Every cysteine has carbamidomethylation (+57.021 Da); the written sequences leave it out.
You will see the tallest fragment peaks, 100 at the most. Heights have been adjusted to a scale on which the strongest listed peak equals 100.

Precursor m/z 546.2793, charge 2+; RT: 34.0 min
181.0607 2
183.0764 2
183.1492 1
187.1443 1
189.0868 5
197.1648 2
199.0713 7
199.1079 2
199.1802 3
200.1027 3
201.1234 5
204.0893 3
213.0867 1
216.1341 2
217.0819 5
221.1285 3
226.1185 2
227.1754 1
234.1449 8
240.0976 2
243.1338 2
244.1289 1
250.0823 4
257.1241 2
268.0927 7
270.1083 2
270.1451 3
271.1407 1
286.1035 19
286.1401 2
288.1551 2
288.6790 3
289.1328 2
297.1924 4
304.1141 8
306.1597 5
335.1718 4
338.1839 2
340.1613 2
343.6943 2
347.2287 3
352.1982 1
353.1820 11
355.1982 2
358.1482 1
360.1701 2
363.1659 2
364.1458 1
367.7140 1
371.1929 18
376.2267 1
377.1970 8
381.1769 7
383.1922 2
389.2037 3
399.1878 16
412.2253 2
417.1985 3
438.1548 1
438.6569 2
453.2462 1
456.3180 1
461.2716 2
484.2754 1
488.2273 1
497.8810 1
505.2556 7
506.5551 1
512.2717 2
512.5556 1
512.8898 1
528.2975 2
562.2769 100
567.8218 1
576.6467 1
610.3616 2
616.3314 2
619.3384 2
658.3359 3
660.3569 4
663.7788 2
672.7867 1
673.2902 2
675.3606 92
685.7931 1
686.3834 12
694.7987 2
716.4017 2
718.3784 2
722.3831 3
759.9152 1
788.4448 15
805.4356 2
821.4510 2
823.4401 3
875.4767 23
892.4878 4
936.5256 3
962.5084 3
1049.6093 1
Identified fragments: 306.1597 [y2+], 377.1970 [y3+], 505.2556 [y4+], 562.2769 [y5+], 675.3606 [y6+], 338.1839 [y6++], 788.4448 [y7+], 875.4767 [y8+], 962.5084 [y9+], 217.0819 [b2+], 304.1141 [b3+], 417.1985 [b4+], 289.1328 [y2-NH3+], 360.1701 [y3-NH3+], 488.2273 [y4-NH3+], 658.3359 [y6-NH3+], 199.0713 [b2-H2O+], 286.1035 [b3-H2O+], 399.1878 [b4-H2O+], 512.2717 [b5-H2O+], 189.0868 [a2+], 389.2037 [a4+], 199.1802 [internal IL-CO], 200.1027 [internal QA], 201.1234 [internal SI], 227.1754 [internal IL], 257.1241 [internal GQA], 270.1451 [internal SSI-H2O], 288.1551 [internal SSI]
Interpretation: ESSILGQAMR (99%)
Molecular formula: C44H78N14O16S | Precursor error: -0.0 ppm | Intensity explained: 65% | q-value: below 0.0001 | Organism: Chaetomium thermophilum | Measured neutral mass: 1090.544 Da

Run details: The origin of the sample is Thermochaetoides thermophila. The sample: material: purified mitochondrial complex I. The peptides result from digestion with trypsin. Mass spectrometer Orbitrap Fusion Lumos, fragmentation HCD.